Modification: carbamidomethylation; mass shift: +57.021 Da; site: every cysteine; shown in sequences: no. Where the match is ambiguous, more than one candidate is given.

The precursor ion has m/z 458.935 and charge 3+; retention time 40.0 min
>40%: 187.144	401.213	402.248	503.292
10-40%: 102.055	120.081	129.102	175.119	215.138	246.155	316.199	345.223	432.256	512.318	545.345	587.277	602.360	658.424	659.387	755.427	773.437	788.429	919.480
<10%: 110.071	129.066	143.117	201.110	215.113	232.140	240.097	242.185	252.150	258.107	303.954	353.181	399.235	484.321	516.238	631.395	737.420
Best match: TLLKDTTVTGLGR [0.99]
Chemical formula: C59H107N17O20; Explained intensity: 47%; Bonds covered: 8 of 12; Precursor neutral mass: 1373.783 Da
Explained peaks:
175.12  y(1)
187.14  a(2)
215.11  y(2)-NH3
215.14  b(2)
232.14  y(2)
242.19  int(LK)
252.15  y(5)(2+)
345.22  y(3)
402.25  y(4)
503.29  y(5)
602.36  y(6)
755.43  b(7)-H2O
773.44  b(7)
919.48  y(9)
Probable second peptide in the scan: LRELFEADPER/3 at m/z 458.90, with b(3) 399.24, y(3) 401.21, b(4) 512.32, y(4) 516.24, y(5) 587.28, b(5) 659.39, b(6) 788.43

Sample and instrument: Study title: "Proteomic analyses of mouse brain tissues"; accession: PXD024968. Source organism: Mus musculus. The peptides result from digestion with trypsin. Fragmentation: HCD; instrument: Q Exactive HF.